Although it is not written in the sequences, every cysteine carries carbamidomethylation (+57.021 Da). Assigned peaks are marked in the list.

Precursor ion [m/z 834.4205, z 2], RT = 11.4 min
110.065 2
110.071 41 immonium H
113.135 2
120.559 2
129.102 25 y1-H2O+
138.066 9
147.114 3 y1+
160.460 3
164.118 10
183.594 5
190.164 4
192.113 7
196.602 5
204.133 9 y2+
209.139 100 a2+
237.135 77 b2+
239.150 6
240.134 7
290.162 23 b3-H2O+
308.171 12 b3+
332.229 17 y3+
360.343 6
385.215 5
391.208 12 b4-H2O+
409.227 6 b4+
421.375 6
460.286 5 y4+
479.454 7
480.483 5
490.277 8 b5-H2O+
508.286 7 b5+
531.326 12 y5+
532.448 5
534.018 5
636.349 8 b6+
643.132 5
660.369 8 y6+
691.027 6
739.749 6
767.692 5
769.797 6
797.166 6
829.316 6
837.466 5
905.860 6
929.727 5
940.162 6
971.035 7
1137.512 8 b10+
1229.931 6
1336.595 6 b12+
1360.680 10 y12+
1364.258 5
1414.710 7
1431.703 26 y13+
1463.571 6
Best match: HVATVQNEEEAQKGK
Assignment confidence: confident
Modified residues: none; Elemental formula: C69H114N22O26; Calculated mass: 1666.8275 Da; Error: -0.6 ppm; Share of listed intensity explained: 69%; Backbone bonds with an ion: 11 of 14; Residues the ladder does not order: H1-V2, N7-E9

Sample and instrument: Precursors were fragmented using HCD. No biological sample was used; the peptides were synthesised.